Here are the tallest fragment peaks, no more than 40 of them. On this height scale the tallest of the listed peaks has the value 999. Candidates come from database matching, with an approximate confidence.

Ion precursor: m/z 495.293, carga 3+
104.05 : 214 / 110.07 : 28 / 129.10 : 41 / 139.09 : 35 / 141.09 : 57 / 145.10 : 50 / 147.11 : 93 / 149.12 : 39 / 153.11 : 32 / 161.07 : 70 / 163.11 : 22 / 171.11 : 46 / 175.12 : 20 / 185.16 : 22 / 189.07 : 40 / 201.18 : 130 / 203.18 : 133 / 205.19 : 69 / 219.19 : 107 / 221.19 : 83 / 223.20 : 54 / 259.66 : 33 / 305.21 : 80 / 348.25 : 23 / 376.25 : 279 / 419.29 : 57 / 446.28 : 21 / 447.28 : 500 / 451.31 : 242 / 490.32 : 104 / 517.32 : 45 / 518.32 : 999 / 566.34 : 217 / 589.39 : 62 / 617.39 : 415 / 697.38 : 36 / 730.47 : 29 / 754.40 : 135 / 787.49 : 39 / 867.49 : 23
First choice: (itraq8)-AAAVLGMDK(itraq8)
Posterior probability: 99%
Close rivals: none close
Mods: an iTRAQ 8-plex tag on the N-terminus and an iTRAQ 8-plex tag on K9
Chemical formula: C51[13C]14H114N16[15N]2O18S
Calculated monoisotopic mass: 1482.8690 Da
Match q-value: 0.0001
Species: Capra hircus
Residues the ladder does not order: none
Annotated peaks: b3 518.32, b2 447.28, b4 617.39, b1 376.25, y1 451.31, y2 566.34, imm(M) 104.05, y4 754.40, a3 490.32, internal-GM-28 161.07, a4 589.39, a2 419.29, internal-AV 171.11, internal-GM 189.07, b6 787.49, y3 697.38, b5 730.47, y5 867.49, a1 348.25

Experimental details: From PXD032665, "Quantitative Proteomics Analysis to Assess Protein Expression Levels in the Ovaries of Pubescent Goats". Derived from Capra hircus. Recorded for this sample: strain: Anhui white goat; material: ovary; itraq mix: prepubertal and pubertal ovaries. Protease used: trypsin. Analysis was carried out on Q Exactive HF.